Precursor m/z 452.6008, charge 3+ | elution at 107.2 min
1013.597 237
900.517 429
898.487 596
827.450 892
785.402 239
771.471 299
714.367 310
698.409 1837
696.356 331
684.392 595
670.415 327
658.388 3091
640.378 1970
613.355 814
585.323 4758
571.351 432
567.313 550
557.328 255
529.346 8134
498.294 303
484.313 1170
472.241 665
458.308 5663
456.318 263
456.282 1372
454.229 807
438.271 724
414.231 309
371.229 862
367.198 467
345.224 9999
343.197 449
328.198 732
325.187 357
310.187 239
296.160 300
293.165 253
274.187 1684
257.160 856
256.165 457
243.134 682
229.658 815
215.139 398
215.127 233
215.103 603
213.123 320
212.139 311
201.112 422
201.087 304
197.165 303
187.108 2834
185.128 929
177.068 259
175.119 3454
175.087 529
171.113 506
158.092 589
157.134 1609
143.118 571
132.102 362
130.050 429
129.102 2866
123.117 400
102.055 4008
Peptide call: DVKIEIEAIAVR
How sure: medium
Close rivals: DVKLEIEAIAVR [very low]
Interpreted peaks for the leading candidate:
mz,ion
102.055,imm. E
143.118,int AV-28
157.134,int AI-28
158.092,y1-17
171.113,int AV
175.119,y1
185.128,int AI
187.108,a2
201.087,int EA
215.103,b2
215.139,int IE-28
229.658,y4^2
243.134,int IE
256.165,int AIA
257.160,y2-17
274.187,y2
293.165,b5^2
325.187,b3-18
328.198,y3-17
343.197,b3
345.224,y3
371.229,int KIE
414.231,b7^2
438.271,b4-18
456.282,b4
458.308,y4
484.313,int KIEI
498.294,y9-18^2
529.346,y5
557.328,a5
567.313,b5-18
571.351,y10^2
585.323,b5
640.378,y6-18
658.388,y6
670.415,a6
698.409,b6
771.471,y7
827.450,b7
898.487,b8
900.517,y8
1013.597,y9

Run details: The peptides result from digestion with trypsin. For these measurements the instrument was Q Exactive HF and fragmentation was done by HCD.